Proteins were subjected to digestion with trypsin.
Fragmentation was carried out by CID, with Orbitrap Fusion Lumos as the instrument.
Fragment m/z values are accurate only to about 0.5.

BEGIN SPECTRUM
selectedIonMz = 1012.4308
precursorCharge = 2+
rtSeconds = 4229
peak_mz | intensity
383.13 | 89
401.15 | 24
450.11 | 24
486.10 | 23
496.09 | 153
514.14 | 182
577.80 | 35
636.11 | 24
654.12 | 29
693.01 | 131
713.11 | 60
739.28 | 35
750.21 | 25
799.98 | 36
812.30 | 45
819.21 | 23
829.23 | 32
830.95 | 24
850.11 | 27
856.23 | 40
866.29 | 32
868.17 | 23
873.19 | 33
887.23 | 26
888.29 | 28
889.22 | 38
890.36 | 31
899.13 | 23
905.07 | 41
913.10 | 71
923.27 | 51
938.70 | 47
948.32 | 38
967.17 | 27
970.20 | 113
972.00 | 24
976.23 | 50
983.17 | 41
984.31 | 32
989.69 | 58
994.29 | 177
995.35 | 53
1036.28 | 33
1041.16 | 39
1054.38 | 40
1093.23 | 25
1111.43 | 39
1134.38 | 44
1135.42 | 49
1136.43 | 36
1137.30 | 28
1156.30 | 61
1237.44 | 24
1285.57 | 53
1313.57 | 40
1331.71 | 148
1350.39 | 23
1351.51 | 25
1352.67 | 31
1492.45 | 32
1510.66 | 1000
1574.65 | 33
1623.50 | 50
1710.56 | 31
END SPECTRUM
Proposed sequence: AELSIPQEDAGGYDQGGGME
Conf.: very strong
Chemical formula: C83H126N22O35S
Order not fixed by the main ion series: A1-L3, P6-Q7, D14-Q15, G16-E20
Ion assignments: 450.11 [y5]; 693.01 [y7 +DQ]; 856.23 [y8 +Y]; 913.10 [y9 +G]; 970.20 [y10 +G]; 1041.16 [y11 +A]; 1156.30 [y12 +D]; 1510.66 [y15 +PQE]; 1623.50 [y16 +I]; 1710.56 [y17 +S]; 401.15 [b4]; 514.14 [b5 +I]; 739.28 [b7 +PQ]; 868.17 [b8 +E]; 983.17 [b9 +D]; 1054.38 [b10 +A]; 1111.43 [b11 +G]; 1331.71 [b13 +GY]; 1574.65 [b15 +DQ]; 1492.45 [y15-H2O]; 383.13 [b4-H2O]; 496.09 [b5-H2O]; 1036.28 [b10-H2O]; 1093.23 [b11-H2O]; 1313.57 [b13-H2O]; 486.10 [a5]; 984.31 [b9 M+1]